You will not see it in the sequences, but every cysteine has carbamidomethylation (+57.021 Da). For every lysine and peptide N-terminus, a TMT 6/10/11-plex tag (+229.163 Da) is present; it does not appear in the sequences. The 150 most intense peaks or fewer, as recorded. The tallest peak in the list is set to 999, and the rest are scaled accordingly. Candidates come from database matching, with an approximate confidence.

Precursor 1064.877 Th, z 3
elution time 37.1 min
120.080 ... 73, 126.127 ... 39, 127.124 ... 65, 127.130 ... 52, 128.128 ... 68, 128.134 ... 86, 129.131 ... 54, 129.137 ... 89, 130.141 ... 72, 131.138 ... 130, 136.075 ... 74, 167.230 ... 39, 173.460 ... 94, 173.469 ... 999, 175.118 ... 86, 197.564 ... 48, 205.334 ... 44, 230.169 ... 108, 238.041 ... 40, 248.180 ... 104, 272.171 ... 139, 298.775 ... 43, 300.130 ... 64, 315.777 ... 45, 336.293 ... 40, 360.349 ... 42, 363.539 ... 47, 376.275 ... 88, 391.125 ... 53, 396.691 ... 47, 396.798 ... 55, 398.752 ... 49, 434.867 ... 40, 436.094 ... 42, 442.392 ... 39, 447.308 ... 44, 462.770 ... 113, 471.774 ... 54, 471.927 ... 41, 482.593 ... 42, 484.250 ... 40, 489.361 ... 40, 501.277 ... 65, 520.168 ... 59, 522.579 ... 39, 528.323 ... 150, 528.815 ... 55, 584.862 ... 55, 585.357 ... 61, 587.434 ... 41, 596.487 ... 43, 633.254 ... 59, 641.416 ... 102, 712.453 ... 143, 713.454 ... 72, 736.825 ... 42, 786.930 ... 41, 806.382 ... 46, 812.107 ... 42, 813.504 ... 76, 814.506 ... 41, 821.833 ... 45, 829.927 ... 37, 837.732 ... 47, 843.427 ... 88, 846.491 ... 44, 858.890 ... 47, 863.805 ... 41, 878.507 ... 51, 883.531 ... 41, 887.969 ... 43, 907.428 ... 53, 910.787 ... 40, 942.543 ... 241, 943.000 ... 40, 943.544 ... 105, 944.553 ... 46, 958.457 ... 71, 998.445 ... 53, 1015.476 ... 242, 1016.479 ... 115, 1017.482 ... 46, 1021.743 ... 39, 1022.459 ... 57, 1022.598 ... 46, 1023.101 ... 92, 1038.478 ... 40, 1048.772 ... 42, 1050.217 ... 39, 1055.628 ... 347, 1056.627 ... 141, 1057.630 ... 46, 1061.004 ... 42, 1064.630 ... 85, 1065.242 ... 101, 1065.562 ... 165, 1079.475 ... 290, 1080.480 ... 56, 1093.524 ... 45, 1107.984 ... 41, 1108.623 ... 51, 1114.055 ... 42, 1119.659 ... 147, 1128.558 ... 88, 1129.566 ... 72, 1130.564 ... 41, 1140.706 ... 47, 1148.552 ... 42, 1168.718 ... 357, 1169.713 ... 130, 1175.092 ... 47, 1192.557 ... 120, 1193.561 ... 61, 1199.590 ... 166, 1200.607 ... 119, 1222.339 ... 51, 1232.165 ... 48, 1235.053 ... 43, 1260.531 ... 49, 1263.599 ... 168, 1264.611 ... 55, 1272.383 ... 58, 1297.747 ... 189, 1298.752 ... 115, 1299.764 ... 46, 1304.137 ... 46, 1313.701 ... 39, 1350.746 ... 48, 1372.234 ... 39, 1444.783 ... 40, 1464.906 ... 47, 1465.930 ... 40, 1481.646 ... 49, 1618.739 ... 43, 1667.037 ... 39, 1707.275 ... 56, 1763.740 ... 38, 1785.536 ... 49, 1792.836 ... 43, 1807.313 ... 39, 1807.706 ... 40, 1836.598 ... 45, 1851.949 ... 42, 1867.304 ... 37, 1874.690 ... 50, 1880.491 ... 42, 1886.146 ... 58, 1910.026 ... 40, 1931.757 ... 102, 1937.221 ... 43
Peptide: VAQIATELLEM[+15.9949]GADEIALGDTTGM[+15.9949]GTAPR, high, 90%
Elemental formula: C131[13C]4H227N34[15N]O49S2
Matched intensity: 44%
Bond coverage: 17 of 28
From protein: hydroxymethylglutaryl-CoA lyase (CTHT_0015700, G0S221)
Location: 247-275
Precursor neutral mass: 3191.609 Da
Residues whose order the peaks leave open: V1-I4, G12-I16, T22-M24, G25-A27
Marked peaks:
126.127 → reporter
127.124 → reporter
127.130 → reporter
128.128 → reporter
128.134 → reporter
129.131 → reporter
129.137 → reporter
130.141 → reporter
131.138 → reporter
175.118 → y1
230.169 → intact tag
272.171 → y2
391.125 → M[+15.9949]GAD internal
484.250 → y5-NH3
501.277 → y5
641.416 → b4
712.453 → b5
713.454 → b5 isotope
806.382 → y8
813.504 → b6
814.506 → b6 isotope
843.427 → y9-CH4SO
907.428 → y9
942.543 → b7
943.544 → b7 isotope
944.553 → b7 2nd isotope
958.457 → y10-CH4SO
1015.476 → y11-CH4SO
1016.479 → y11-CH4SO isotope
1017.482 → y11-CH4SO 2nd isotope
1022.459 → y10
1055.628 → b8
1056.627 → b8 isotope
1057.630 → b8 2nd isotope
1079.475 → y11
1080.480 → y11 isotope
1128.558 → y12-CH4SO
1129.566 → y12-CH4SO isotope
1130.564 → y12-CH4SO 2nd isotope
1168.718 → b9
1169.713 → b9 isotope
1192.557 → y12
1193.561 → y12 isotope
1263.599 → y13
1264.611 → y13 isotope
1297.747 → b10
1298.752 → b10 isotope
1299.764 → b10 2nd isotope
1444.783 → b11

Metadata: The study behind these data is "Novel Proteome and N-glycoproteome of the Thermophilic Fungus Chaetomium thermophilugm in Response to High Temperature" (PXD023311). Organism: Thermochaetoides thermophila. The proteins underwent trypsin digestion. Data were collected with HCD fragmentation on Q Exactive Plus.